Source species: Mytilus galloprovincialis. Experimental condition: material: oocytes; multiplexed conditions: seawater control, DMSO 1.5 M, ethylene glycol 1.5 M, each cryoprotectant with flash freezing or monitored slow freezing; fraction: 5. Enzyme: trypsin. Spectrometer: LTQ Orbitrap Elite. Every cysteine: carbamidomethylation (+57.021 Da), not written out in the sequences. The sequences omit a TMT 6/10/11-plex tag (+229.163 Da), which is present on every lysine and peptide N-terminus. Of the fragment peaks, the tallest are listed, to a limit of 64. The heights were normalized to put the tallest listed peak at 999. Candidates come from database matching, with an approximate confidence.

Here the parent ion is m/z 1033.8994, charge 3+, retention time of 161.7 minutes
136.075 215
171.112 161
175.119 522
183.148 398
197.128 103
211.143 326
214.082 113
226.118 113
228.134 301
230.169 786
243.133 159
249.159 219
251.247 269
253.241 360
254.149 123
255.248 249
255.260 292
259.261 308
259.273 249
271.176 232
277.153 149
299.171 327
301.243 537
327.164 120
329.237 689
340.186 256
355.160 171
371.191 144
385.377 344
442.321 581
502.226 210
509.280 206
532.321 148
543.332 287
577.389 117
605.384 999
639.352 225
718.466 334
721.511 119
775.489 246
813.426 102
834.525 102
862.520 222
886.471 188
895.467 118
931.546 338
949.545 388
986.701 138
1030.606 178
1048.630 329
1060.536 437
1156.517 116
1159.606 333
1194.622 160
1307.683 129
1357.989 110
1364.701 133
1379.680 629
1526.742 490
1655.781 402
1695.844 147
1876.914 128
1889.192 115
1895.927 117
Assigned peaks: 136.075 imm(Y), 175.119 y1, 230.169 tag ion, 299.171 internal AVQ, 301.243 a1, 329.237 b1, 340.186 internal PLE, 371.191 internal SSVP, 442.321 b2, 577.389 a3, 605.384 b3, 639.352 y5-NH3, 718.466 b4, 775.489 b5, 834.525 a6, 862.520 b6, 895.467 y7-NH3, 931.546 b7-H2O, 949.545 b7, 1030.606 b8-H2O, 1048.630 b8, 1194.622 y10-NH3
Top hit: VLYIGSSVPLETTEGLEAVQQPLRDR
Conf.: strong
Elemental formula: C134[13C]4H228N35[15N]O44 | Theoretical neutral mass: 3098.6815 Da | Mass error: -1.6 ppm | Share of listed intensity explained: 45% | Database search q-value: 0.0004 | Protein: PID domain-containing protein (MGAL_10B082430, A0A8B6CF89) | Taxon: Mytilus galloprovincialis | Precursor neutral mass: 3098.676 Da | Order not shown by the fragments: P9-D25